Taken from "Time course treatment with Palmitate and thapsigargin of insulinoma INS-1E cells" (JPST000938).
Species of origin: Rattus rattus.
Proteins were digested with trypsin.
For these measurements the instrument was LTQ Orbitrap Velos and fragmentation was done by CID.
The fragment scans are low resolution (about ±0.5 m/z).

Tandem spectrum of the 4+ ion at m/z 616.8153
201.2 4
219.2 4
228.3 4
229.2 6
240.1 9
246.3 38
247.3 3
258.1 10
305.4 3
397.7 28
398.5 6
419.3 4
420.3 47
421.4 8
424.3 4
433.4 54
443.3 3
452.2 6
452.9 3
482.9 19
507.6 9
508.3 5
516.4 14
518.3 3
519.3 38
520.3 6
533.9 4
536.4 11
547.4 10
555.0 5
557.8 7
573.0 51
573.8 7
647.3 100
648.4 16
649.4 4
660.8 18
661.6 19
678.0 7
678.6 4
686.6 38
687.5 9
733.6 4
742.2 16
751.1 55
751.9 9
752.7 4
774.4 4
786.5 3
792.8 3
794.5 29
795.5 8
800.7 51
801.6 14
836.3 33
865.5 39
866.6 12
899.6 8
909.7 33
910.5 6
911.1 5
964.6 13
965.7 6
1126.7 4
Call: (itraq8)-DVQFAVEQVLQEEHFDAR, 0.99
Mods: an iTRAQ 8-plex tag on the N-terminus; Intensity explained: 75%; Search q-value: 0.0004
Matched peaks: 647.3: b3, 751.1: y12^2, 433.4: b5^2, 800.7: y13^2, 573.0: y9^2, 420.3: b1, 865.5: b5, 686.6: y11^2, 519.3: b2, 246.3: y2, 836.3: y14^2, 909.7: y15^2, 794.5: b4, 482.9: b6^2, 660.8: b9^2, 648.4: b3 iso1, 516.4: y8^2, 964.6: b6, 866.6: b5 iso1, 547.4: b7^2, 421.4: b1 iso1, 795.5: b4 iso1, 965.7: b6 iso1, 520.3: b2 iso1, 229.2: y2-NH3, 910.5: b13^2, 508.3: y4, 228.3: y2-H2O, 774.4: y6